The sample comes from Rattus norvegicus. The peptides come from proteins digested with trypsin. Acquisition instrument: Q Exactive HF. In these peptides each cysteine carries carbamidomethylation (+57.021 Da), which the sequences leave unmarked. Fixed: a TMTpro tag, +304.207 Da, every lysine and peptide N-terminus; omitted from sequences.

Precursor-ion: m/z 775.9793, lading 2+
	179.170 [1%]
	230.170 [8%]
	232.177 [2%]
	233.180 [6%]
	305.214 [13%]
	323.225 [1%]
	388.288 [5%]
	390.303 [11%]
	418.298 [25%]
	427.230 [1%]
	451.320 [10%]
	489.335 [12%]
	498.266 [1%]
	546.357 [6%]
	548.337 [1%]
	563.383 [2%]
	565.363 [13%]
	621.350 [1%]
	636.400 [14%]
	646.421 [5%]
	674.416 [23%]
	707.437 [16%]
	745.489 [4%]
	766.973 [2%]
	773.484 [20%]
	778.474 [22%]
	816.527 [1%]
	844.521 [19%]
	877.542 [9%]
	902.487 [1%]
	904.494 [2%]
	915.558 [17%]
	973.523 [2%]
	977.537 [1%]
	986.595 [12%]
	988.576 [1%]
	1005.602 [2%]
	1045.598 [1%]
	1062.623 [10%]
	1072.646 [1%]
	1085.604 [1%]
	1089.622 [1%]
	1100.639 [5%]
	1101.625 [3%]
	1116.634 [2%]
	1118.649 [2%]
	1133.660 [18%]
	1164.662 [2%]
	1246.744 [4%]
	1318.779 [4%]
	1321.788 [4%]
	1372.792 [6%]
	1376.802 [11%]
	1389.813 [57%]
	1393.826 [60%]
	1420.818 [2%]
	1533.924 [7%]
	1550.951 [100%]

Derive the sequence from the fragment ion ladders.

Neutral precursor mass: 1549.944 Da, from m/z 775.9793 at charge 2+.

y ladder, read from the C-terminal end, beginning with water plus a proton (19.018):
y1 451.320: +432.302 = K(+304.21)
y2 565.363: +114.043 = N
y3 636.400: +71.037 = A
y4 707.437: +71.037 = A
y5 778.474: +71.037 = A
y6 877.542: +99.068 = V
y7 1005.602: +128.060 = Q
y8 1062.623: +57.021 = G
y9 1133.660: +71.037 = A
From the final y ion to the whole peptide (MH+): 417.29 = L/I with the terminal +304.21

Reading from the N-terminal end, the b series starts at a proton (1.007):
b1 418.298: +417.291 = L/I with the terminal +304.21
b2 489.335: +71.037 = A
b3 546.357: +57.022 = G
b4 674.416: +128.059 = Q
b5 773.484: +99.068 = V
b6 844.521: +71.037 = A
b7 915.558: +71.037 = A
b8 986.595: +71.037 = A
b9 1100.639: +114.044 = N
From the final b ion to the whole peptide (MH+ minus water): 432.30 = K(+304.21)

Assigned peptide IAGQVAAANK, theoretical mass 1549.944 Da. The masses do not tell L from I, so that choice is not read from the ladders.

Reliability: 0.99
Peaks accounted for:
ion	m/z
y1	451.320
y2	565.363
y3	636.400
y4	707.437
y5	778.474
y6	877.542
y7	1005.602
y8	1062.623
y9	1133.660
b1	418.298
b2	489.335
b3	546.357
b4	674.416
b5	773.484
b6	844.521
b7	915.558
b8	986.595
b9	1100.639
y2-NH3	548.337
y7-NH3	988.576
y8-NH3	1045.598
y9-NH3	1116.634
a1	390.303
a4	646.421
a5	745.489
a6	816.527
a9	1072.646
prec-H2O 2+	766.973
prec	1550.951
cleaved tag	305.214